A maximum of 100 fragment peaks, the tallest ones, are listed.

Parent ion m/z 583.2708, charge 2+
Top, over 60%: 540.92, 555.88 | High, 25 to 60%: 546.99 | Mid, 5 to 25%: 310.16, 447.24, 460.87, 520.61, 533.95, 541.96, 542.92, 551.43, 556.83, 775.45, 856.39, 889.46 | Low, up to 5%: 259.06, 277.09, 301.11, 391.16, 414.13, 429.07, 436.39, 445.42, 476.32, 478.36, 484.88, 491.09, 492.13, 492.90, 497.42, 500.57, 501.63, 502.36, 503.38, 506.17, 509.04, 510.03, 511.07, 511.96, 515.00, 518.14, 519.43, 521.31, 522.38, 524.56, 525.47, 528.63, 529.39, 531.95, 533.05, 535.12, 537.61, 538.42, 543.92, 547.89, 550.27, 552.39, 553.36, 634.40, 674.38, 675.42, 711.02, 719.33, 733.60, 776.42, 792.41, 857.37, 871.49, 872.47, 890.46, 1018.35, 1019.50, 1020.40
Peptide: M[+15.9949]ENTNLHYK
Assignment confidence: fairly confident
Next best: none
PTMs: oxidation on M1
Monoisotopic mass: 1164.5234 Da
Error: +3.2 ppm
Explained intensity: 12%
Organism: Mesomycoplasma hyopneumoniae
Observed mass: 1164.527 Da
Labelled peaks: 259.06 b2-H2O, 310.16 y2, 447.24 y3, 492.13 b4, 674.38 y5, 675.42 y5 iso1, 719.33 b6, 775.45 y6, 776.42 y6 iso1, 856.39 b7, 857.37 b7 iso1, 889.46 y7, 890.46 y7 iso1, 1019.50 b8, 1020.40 b8 iso1

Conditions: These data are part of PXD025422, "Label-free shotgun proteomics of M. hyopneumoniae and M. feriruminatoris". The study's record names Mesomycoplasma hyopneumoniae 232 and Mycoplasma feriruminatoris. Experimental condition: strain: 232; material: cells; medium: Hayflick medium without glucose with 0.5% sodium pyruvate; time: 48 h growth. Enzyme used for proteolysis: trypsin. Setup: LTQ Orbitrap Velos, CID. Fragment masses are of low resolution, good to about 0.5 m/z.